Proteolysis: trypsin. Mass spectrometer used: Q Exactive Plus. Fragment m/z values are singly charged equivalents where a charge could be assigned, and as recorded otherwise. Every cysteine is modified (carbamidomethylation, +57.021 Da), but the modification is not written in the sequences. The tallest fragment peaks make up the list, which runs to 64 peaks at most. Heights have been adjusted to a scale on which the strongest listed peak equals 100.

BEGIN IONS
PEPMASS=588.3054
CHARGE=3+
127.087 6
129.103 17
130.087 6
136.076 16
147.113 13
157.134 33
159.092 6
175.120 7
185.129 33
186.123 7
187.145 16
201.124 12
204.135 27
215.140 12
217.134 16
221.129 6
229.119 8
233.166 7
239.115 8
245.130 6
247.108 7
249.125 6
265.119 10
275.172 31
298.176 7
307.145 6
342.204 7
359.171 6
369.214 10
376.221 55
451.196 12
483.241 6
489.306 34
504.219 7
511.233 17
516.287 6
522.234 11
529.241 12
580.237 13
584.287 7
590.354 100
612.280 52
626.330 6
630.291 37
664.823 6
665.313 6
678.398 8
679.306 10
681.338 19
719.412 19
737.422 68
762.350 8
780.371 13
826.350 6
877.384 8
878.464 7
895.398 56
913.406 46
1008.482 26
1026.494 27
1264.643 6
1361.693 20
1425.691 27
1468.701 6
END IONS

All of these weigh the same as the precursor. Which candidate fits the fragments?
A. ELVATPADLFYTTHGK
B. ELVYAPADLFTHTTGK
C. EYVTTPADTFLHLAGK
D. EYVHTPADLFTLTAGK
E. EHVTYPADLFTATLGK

Option: D; peptide: EYVHTPADLFTLTAGK. Compare the matched b and y ions: 4 for A, 4 for B, 6 for C, 12 for D and 10 for E.

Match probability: 0.99
Peak labels: 129.103 y1-H2O+ | 130.087 y1-NH3+ | 136.076 imm(Y) | 147.113 y1+ | 186.123 y2-H2O+ | 187.145 int. TL-CO | 201.124 int. DL-CO | 204.135 y2+ | 215.140 int. TL | 221.129 int. FT-CO | 229.119 int. DL | 239.115 int. HT | 249.125 int. FT | 275.172 y3+ | 369.214 y7++ | 376.221 y4+ | 489.306 y5+ | 511.233 b4-H2O+ | 529.241 b4+ | 590.354 y6+ | 612.280 b5-H2O+ | 630.291 b5+ | 719.412 y7-H2O+ | 737.422 y7+ | 895.398 b8-H2O+ | 913.406 b8+ | 1008.482 b9-H2O+ | 1026.494 b9+